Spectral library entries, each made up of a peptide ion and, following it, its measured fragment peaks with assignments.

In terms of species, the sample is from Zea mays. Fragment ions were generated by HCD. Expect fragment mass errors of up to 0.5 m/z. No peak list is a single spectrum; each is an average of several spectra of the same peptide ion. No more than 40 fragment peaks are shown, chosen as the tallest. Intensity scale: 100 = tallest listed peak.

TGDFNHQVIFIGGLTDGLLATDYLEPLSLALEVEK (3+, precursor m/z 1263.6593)
1792.02 = 16
1720.17 = 18
1620.04 = 20
1504.03 = 16 y13
1341.83 = 27 y12 isotope
1340.79 = 32 y12
1274.71 = 18
1273.70 = 36 b11 isotope
1272.69 = 39 b11
1229.75 = 23
1228.76 = 45
1227.79 = 43 y11
1160.65 = 23 b10 isotope
1159.63 = 44 b10
1100.72 = 22
1099.73 = 79 y10 isotope
1098.69 = 100 y10
1014.59 = 17
1013.55 = 38 b9 isotope
1012.57 = 62 b9
900.57 = 30 b8 isotope
899.53 = 53 b8
888.43 = 24
887.26 = 34 b17++
830.72 = 17
823.59 = 18
802.56 = 18 y7 isotope
801.50 = 36 y7
800.46 = 41 b7
724.52 = 22
689.48 = 20
688.55 = 29 y6
617.47 = 19 y5
614.50 = 21 y11++
504.32 = 21 y4
387.26 = 16
375.31 = 18 y3
276.26 = 17 y2
185.28 = 19
136.01 = 16 imm. Y
Estimated probability: 99%